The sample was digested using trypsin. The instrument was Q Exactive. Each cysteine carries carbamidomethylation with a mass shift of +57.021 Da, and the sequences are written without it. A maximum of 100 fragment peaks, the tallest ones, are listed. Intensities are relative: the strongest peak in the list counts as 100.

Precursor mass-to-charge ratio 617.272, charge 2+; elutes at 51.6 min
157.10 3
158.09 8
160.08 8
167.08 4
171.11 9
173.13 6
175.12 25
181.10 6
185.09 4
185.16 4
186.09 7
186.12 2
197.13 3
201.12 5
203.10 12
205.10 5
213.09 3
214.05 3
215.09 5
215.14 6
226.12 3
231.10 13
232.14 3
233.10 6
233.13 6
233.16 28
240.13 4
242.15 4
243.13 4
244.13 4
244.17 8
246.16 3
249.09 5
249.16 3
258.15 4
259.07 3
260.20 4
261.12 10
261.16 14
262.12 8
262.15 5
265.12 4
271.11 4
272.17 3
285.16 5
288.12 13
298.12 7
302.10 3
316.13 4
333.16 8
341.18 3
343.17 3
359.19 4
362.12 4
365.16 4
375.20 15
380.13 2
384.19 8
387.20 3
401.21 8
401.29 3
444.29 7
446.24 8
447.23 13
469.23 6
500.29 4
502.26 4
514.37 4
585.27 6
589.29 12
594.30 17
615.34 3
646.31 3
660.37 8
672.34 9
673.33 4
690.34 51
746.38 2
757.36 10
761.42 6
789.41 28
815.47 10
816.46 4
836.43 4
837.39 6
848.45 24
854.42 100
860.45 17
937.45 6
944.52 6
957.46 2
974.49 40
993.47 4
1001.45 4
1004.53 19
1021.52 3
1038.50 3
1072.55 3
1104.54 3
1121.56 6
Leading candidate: MTM(+15.99)PYFSNAR
Probability correct: 0.99
Chemical formula: C53H80N14O16S2
Theoretical neutral mass: 1232.5318 Da
Matched intensity: 27%
Backbone bonds with an ion: 7 of 9
Measured neutral mass: 1232.529 Da
Order not shown by the fragments: M1-T2, S7-N8
Assignments: {"y1": 175.12, "y2": 246.16, "y4": 447.23, "y5": 594.30, "y6": 757.36, "y7": 854.42, "y8": 1001.45, "b2": 233.10, "b3": 380.13, "y1-NH3": 158.09, "y3-NH3": 343.17, "y7-NH3": 837.39, "y8-CH4SO": 937.45, "y9-CH4SO": 1038.50, "b2-H2O": 215.09, "b3-CH4SO": 316.13, "b3-H2O": 362.12, "a2": 205.10, "precursor-CH4SO++": 585.27}